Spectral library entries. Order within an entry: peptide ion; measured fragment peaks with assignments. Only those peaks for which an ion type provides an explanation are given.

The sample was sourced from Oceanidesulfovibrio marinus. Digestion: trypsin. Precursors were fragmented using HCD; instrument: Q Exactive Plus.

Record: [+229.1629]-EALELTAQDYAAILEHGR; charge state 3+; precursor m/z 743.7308
101.071;18 [imm. Q] 110.071;24 [imm. H] 136.076;95 [imm. Y] 175.119;19 [y1] 200.103;16 [internal AQ] 230.170;28 [cleaved tag] 232.140;18 [y2] 244.092;44 [internal QD]
315.129;41 [internal AQD] 369.198;45 [y3] 498.241;38 [y4] 543.334;27 [b3] 611.325;64 [y5] 672.376;100 [b4] 724.409;46 [y6] 785.459;75 [b5]
795.446;69 [y7] 866.482;63 [y8] 868.495;28 [b6-H2O] 886.507;50 [b6] 957.545;28 [b7] 1029.546;31 [y9] 1144.573;34 [y10] 1200.631;25 [b9]
1272.635;18 [y11]
Est. probability: 99%

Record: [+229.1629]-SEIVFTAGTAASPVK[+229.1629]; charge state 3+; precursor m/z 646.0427
120.081;23 [imm. F] 159.076;7 [internal GT] 173.092;10 [internal TA] 212.103;18 [internal TAG-H2O] 230.113;9 [internal TAG] 230.170;18 [cleaved tag] 286.702;24 [y3(2+)] 330.218;6 [y4(2+)]
376.275;53 [y1] 475.344;16 [y2] 572.397;100 [y3] 658.396;49 [b4] 659.432;44 [y4] 730.466;32 [y5] 801.502;8 [y6] 805.466;34 [b5]
888.505;9 [b6-H2O] 906.514;17 [b6] 977.554;7 [b7] 1034.573;8 [b8]
Est. probability: 98%

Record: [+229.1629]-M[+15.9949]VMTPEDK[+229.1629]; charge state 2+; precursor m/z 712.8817
230.170;19 [cleaved tag] 358.265;3 [y1-H2O] 376.275;22 [y1] 377.204;2 [b1] 412.275;2 [b2-CH4SO] 476.274;2 [b2] 491.302;6 [y2] 543.317;2 [b3-CH4SO]
644.361;4 [b4-CH4SO] 680.882;100 [precursor-CH4SO(2+)] 708.362;3 [b4] 717.395;8 [y4] 818.443;2 [y5] 949.486;3 [y6] 1048.539;3 [y7]
Est. probability: 99%

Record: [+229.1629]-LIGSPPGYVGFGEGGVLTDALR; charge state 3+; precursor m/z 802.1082
120.081;79 [imm. F] 136.076;97 [imm. Y] 175.119;49 [y1] 177.102;18 [internal GF-CO] 187.071;21 [internal GE] 205.097;18 [internal GF] 230.170;24 [cleaved tag] 252.134;15 [internal PPG]
343.254;14 [b1] 359.239;46 [y3] 456.337;21 [b2] 474.266;19 [y4] 513.360;20 [b3] 575.314;41 [y5] 582.381;41 [b4-H2O] 600.391;100 [b4]
688.398;59 [y6] 787.468;15 [y7] 844.488;35 [y8] 851.518;52 [b7] 901.509;72 [y9] 986.588;14 [a8] 1014.582;55 [b8] 1030.552;19 [y10]
1087.573;62 [y11] 1113.649;28 [b9] 1170.671;27 [b10] 1234.642;15 [y12] 1291.662;44 [y13]
Est. probability: 99%

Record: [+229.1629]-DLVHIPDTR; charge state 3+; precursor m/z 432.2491
110.072;94 [imm. H] 112.087;5 [imm. R-NH3] 158.093;7 [y1-NH3] 175.119;28 [y1] 230.170;13 [cleaved tag] 244.627;7 [y4(2+)] 276.167;100 [y2] 345.197;6 [b1]
347.708;46 [b4(2+)] 458.281;18 [b2] 471.220;4 [y4-NH3] 488.247;40 [y4] 529.355;5 [a3] 557.350;73 [b3] 601.330;7 [y5] 694.409;14 [b4]
Est. probability: 99%